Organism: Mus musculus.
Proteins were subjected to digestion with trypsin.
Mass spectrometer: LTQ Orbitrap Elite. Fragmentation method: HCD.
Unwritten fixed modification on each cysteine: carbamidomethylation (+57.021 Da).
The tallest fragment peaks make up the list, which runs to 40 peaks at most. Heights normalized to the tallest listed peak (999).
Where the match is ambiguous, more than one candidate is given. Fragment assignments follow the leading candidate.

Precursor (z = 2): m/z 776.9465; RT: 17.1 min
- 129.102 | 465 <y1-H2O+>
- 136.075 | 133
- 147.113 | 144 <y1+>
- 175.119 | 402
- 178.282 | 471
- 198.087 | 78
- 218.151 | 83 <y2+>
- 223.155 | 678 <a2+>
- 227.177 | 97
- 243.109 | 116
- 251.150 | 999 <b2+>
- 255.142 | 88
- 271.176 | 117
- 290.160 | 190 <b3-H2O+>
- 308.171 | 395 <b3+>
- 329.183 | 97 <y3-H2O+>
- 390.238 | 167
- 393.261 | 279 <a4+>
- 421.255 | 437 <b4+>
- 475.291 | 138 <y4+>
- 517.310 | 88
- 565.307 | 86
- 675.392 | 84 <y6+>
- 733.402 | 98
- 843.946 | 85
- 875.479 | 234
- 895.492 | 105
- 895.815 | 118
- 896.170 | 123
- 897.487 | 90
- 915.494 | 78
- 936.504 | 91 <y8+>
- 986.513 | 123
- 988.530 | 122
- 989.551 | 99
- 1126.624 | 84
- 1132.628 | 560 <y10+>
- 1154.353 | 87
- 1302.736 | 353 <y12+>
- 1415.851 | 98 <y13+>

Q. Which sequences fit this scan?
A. HLGLPVFNTVKEAK [very high]

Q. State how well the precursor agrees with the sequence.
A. The m/z should be 776.9459 in theory, so the error is +0.7 ppm.

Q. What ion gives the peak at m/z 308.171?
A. m/z 308.171 = b3+; the first 3 residues (HLG), charge 1+.

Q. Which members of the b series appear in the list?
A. b2, b3 and b4.